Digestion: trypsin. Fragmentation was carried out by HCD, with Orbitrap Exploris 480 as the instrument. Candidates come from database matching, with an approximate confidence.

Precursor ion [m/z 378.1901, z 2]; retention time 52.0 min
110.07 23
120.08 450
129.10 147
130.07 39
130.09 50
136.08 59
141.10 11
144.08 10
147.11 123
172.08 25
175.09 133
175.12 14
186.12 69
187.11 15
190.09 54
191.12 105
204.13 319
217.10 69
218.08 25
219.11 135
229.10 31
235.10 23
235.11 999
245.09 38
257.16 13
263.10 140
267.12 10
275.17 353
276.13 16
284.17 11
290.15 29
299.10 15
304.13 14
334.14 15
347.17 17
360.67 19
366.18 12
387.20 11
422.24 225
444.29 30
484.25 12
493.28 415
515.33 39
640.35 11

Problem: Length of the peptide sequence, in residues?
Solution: 7 residues long.

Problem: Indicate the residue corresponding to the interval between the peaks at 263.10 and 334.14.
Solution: Difference 71.04, in line with alanine (A) (residue mass 71.04).

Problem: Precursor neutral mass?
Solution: Evaluating 2 × (m/z − 1.00728) gives 754.366 Da.

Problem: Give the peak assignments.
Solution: 147.11 y1; 204.13 y2; 275.17 y3; 422.24 y4; 493.28 y5; 640.35 y6; 263.10 b2; 334.14 b3; 129.10 y1-H2O; 130.09 y1-NH3; 186.12 y2-H2O; 187.11 y2-NH3; 257.16 y3-H2O; 245.09 b2-H2O; 235.11 a2; 191.12 int FA-CO; 219.11 int FA; 276.13 int FAG; 290.15 int AFA; 347.17 int AFAG; 366.18 int FAF; 120.08 imm F

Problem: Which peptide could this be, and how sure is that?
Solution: DFAFAGK
Posterior probability: 99%